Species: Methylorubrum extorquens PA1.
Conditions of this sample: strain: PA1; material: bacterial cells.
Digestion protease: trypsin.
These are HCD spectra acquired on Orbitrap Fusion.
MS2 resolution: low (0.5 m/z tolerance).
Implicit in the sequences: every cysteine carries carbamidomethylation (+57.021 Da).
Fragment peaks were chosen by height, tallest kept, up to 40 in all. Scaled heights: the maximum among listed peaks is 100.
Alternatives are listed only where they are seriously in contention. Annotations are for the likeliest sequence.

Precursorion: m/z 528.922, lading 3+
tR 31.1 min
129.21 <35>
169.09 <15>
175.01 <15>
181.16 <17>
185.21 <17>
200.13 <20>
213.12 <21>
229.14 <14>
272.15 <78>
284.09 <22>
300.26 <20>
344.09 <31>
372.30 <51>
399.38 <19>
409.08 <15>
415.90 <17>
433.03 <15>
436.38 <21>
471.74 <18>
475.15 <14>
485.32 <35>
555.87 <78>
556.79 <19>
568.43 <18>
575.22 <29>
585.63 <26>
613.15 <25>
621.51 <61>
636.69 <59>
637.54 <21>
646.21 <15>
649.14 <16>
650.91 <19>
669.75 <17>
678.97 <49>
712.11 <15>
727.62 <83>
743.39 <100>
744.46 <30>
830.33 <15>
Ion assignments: 175.01 -> y1, 229.14 -> b2, 272.15 -> y2, 344.09 -> b3, 372.30 -> y7^2, 436.38 -> y8^2, 471.74 -> y9^2, 475.15 -> b4, 485.32 -> y14^3, 555.87 -> y11^2, 575.22 -> y5, 621.51 -> y12^2, 646.21 -> y6, 678.97 -> y13^2, 727.62 -> y14^2, 743.39 -> y7, 744.46 -> y7 M+1
Candidate: MPDMPAAKPASSEPR [firm]
Modified residues: none | Explained intensity: 60% | Cleavages seen: 11 of 14 | Measured neutral mass: 1583.744 Da